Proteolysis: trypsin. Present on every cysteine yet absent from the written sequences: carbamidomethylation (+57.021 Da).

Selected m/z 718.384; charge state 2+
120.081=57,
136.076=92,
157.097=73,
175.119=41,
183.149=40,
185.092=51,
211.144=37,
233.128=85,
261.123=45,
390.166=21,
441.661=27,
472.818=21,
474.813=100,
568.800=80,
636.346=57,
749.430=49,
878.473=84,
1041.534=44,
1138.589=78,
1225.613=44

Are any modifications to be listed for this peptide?
Yes, it has deamidation on Q6.

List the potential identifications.
IPSPYQ[+0.9840]INFLSR (99%)

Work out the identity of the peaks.
175.119 y1+; 636.346 y5+; 749.430 y6+; 878.473 y7+; 1041.534 y8+; 1138.589 y9+; 1225.613 y10+; 211.144 b2+; 183.149 a2+; 157.097 int. PS-CO; 185.092 int. PS; 233.128 int. PY-CO; 261.123 int. PY; 390.166 int. PYQ[+0.9840]; 120.081 imm. F; 136.076 imm. Y